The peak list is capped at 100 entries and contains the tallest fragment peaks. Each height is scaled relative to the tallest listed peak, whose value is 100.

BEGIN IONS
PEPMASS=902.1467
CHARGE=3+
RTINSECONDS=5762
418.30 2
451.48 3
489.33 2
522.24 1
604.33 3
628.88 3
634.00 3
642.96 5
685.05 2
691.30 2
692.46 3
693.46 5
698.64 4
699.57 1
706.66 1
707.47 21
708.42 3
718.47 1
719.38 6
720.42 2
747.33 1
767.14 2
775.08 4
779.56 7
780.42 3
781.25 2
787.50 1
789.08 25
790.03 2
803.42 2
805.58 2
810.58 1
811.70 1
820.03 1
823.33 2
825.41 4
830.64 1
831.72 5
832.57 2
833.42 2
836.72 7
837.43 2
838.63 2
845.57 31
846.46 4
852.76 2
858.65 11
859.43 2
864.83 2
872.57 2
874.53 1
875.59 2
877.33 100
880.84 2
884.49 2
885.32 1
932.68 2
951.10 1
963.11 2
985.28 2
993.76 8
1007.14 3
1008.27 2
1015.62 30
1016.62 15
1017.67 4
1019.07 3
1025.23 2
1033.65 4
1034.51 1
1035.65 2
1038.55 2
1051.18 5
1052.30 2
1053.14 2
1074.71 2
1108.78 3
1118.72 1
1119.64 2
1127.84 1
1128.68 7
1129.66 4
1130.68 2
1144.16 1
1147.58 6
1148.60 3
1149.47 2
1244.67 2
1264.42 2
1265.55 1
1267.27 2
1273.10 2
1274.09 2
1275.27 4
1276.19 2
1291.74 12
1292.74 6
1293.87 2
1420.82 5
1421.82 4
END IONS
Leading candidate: [TMTpro]-IAN[Deamidated]DNSLNHEYLPILGLAEFR
Posterior probability: 0.95
Modifications: a TMTpro tag on the N-terminus and deamidation on N3; Formula: C116[13C]7H191N29[15N]2O37; Bonds covered: 10 of 20; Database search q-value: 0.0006; Source protein: Aspartate aminotransferase, cytoplasmic (GOT1, P17174); Residues: 61-81; Measured neutral mass: 2703.418 Da; Order taken from the database: I1-A2, N5-L7, P13-L15, G16-R21
Peaks accounted for: {"b3": 604.33, "b9(2+)": 642.96, "y6": 692.46, "b10(2+)": 707.47, "b4": 719.38, "b4+i": 720.42, "y13(2+)": 779.56, "b11(2+)": 789.08, "b12(2+)": 845.57, "y17(2+)": 993.76, "b15(2+)": 1007.14, "y9": 1015.62, "y9+i": 1016.62, "b7": 1033.65, "b7+i": 1034.51, "y18(2+)": 1051.18, "y19(2+)": 1108.78, "y10": 1128.68, "b8": 1147.58, "b8+i": 1148.60, "y11": 1291.74, "y11+i": 1292.74, "y12": 1420.82, "y12+i": 1421.82}

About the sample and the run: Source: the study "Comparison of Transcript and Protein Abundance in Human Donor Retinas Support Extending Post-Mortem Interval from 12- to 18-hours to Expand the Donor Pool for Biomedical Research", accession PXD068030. The sample derives from Homo sapiens. Sample conditions: material: retina (macular punch inferior to fovea); mixed in multiplex: post-mortem interval 12 h and 18 h, 7 donors; fraction: high pH fraction 27% acetonitrile. The digest was prepared with trypsin. Instrument: Orbitrap Eclipse; fragmentation: CID. MS2 resolution: low (0.5 m/z tolerance).